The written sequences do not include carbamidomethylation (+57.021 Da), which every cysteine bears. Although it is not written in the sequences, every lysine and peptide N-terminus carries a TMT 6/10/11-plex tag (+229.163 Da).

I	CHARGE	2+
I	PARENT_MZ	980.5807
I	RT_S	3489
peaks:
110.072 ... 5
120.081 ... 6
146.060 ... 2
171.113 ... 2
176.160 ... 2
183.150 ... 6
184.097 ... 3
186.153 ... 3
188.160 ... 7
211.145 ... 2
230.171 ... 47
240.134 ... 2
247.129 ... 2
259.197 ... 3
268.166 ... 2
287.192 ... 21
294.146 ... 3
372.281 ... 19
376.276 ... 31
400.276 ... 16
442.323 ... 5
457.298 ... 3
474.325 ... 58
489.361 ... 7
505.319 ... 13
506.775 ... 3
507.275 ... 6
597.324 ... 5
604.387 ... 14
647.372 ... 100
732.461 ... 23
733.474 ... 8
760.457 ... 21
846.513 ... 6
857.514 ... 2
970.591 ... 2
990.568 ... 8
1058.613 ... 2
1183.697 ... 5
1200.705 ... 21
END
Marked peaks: y1 = 376.28, y2 = 505.32, y3 = 604.39, y5 = 846.51, y7 = 990.57, y9 = 1200.71, b1 = 287.19, b2 = 400.28, b3 = 457.30, b4 = 647.37, b5 = 760.46, b6 = 857.51, b7 = 970.59, a1 = 259.20, a2 = 372.28, a5 = 732.46, internal IG = 171.11, internal IP-CO = 183.15, internal IP = 211.15, internal PIG = 268.17, internal PIGSLE = 597.32, cleaved tag = 230.17
Possible sequences:
1. GIGW[+3.9949]IPIGSLEVEK (prob. 0.90)
Elemental formula: C85[13C]8H152N18[15N]2O25
Precursor error: +1.1 ppm
Cleavages seen: 11 of 13
Stretches of unproven order: G8-S9, L10-E11

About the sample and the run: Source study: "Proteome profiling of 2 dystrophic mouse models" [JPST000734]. Organism: Mus musculus. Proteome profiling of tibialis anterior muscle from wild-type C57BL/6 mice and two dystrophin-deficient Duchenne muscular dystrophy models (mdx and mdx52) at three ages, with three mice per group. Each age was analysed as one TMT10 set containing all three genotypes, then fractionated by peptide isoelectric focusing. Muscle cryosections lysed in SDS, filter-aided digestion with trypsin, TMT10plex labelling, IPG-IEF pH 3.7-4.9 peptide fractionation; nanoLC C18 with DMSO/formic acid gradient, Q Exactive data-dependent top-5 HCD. Experimental condition: strain: C57BL/6 background; material: tibialis anterior muscle; health: mixed: healthy and Duchenne muscular dystrophy models; time: 16 weeks of age; multiplexed genotypes: wild type, mdx, mdx52 (3 mice each); fraction: IEF fraction 66. Protein digestion was performed with trypsin. Mass spectrometer Q Exactive, fragmentation HCD.